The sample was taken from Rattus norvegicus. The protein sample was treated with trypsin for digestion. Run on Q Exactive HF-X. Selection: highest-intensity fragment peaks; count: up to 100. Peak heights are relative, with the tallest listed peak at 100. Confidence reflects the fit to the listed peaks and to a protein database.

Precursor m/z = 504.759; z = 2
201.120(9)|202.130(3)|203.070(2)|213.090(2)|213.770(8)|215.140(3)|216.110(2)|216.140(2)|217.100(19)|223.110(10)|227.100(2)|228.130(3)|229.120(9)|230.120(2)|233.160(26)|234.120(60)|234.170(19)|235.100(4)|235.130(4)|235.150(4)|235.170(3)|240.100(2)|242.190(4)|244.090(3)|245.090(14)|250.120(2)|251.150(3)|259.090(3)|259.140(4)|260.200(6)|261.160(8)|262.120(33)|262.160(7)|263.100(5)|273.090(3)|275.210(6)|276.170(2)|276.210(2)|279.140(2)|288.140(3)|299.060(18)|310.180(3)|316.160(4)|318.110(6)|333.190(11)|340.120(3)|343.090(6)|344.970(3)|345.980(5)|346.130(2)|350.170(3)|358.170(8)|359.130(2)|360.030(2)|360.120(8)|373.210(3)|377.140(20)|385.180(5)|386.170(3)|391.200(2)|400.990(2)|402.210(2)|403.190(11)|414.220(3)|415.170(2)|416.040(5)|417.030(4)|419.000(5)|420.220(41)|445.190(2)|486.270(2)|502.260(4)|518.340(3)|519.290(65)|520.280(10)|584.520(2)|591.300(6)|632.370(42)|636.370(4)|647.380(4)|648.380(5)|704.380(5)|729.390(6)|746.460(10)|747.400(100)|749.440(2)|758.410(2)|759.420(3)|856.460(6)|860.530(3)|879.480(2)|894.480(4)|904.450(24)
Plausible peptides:
  NFDIVSGTR (confidence 99%)
PTMs: none | Monoisotopic mass: 1007.5036 Da | Explained intensity: 54% | Bond coverage: 7 of 8 | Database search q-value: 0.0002 | Peptide ends: one end was not made by the enzyme | Residues whose order the peaks leave open: T8-R9
Assigned peaks:
- 229.12: int DI
- 234.12: a2
- 245.09: b2-NH3
- 259.14: y2-NH3
- 262.12: b2
- 276.17: y2
- 316.16: y3-NH3
- 333.19: y3
- 359.13: b3-H2O
- 360.12: b3-NH3
- 377.14: b3
- 402.21: y4-H2O
- 403.19: y4-NH3
- 420.22: y4
- 502.26: y5-NH3
- 519.29: y5
- 632.37: y6
- 729.39: y7-H2O
- 747.40: y7
- 894.48: y8